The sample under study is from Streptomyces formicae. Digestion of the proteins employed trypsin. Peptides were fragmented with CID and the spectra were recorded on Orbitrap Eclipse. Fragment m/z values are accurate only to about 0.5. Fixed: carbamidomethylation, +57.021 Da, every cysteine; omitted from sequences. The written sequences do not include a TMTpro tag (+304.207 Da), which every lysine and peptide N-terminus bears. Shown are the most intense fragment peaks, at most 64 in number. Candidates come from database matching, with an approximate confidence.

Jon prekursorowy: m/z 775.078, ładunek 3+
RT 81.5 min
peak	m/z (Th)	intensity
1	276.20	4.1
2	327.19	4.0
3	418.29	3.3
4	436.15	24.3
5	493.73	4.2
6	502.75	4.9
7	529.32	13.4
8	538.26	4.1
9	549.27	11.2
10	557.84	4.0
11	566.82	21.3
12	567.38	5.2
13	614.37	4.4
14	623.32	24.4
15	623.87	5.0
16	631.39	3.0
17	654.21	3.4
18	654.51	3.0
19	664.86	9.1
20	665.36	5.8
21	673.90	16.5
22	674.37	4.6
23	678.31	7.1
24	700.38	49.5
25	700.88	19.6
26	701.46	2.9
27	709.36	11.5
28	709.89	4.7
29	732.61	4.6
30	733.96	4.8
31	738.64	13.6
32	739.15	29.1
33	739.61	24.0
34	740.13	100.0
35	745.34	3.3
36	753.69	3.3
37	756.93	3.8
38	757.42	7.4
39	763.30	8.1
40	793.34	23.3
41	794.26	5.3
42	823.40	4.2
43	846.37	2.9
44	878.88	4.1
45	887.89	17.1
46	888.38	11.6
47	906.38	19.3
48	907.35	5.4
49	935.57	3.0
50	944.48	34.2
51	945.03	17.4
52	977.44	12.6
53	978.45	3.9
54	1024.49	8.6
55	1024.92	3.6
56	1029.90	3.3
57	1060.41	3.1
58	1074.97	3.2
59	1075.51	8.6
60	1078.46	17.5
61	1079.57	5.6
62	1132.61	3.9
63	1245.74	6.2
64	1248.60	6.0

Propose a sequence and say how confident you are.
LAAANTGTAGITALDELCTR
Certainty: firm

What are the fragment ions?
276.20,y2
418.29,b1
436.15,y3
549.27,y4
557.84,b10-H2O++
566.82,b10++
623.32,b11++
631.39,b4
664.86,b12-H2O++
673.90,b12++
678.31,y5
700.38,b13-H2O++
709.36,b13++
739.15,y14++
745.34,b5
756.93,b14-H2O++
793.34,y6
794.26,y6 M+1
823.40,b15++
846.37,b6
878.88,b16-H2O++
887.89,b16++
906.38,y7
907.35,y7 M+1
935.57,b17-H2O++
944.48,b17++
977.44,y8
978.45,y8 M+1
1024.49,b18++
1060.41,y9-H2O
1075.51,b9 or b19++
1078.46,y9
1079.57,y9 M+1
1132.61,b10
1245.74,b11
1248.60,y11

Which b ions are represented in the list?
b1, b4, b5, b6, b10, b11, b12, b13, b15, b16, b17 and b18.

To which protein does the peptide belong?
Putative regulator PutR for proline utilization, GntR family (KY5_6923, A0A291QJQ0), residues 107 to 126.

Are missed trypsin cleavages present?
There are none.